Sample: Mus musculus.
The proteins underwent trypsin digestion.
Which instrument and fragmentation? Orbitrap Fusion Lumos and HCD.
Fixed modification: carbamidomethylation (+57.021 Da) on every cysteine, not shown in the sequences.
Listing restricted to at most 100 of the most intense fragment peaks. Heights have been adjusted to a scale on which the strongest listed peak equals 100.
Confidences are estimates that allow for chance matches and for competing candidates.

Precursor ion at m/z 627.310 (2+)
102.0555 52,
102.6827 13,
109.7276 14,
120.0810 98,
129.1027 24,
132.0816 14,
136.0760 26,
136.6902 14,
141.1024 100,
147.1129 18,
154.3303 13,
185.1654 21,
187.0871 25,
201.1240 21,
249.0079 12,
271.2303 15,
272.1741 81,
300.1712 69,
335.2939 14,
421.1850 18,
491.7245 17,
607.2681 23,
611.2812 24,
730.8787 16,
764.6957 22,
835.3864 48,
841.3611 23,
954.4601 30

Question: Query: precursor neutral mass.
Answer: 1252.605 Da, calculated as (m/z − 1.00728) × 2.

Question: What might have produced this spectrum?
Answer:
  LWLSFWNCK, probability 99%

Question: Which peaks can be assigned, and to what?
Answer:
| m/z | ion |
|---|---|
| 120.0810 | F immonium |
| 129.1027 | y1-H2O |
| 147.1129 | y1 |
| 201.1240 | LS internal |
| 272.1741 | a2 |
| 300.1712 | b2 |
| 421.1850 | y3 |
| 607.2681 | y4 |
| 841.3611 | y6 |
| 954.4601 | y7 |

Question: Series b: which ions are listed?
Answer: b2.

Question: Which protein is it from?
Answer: DNA-binding protein RFX2 (Rfx2, P48379), residues 390 to 398.

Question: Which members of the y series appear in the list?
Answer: y1, y3, y4, y6 and y7.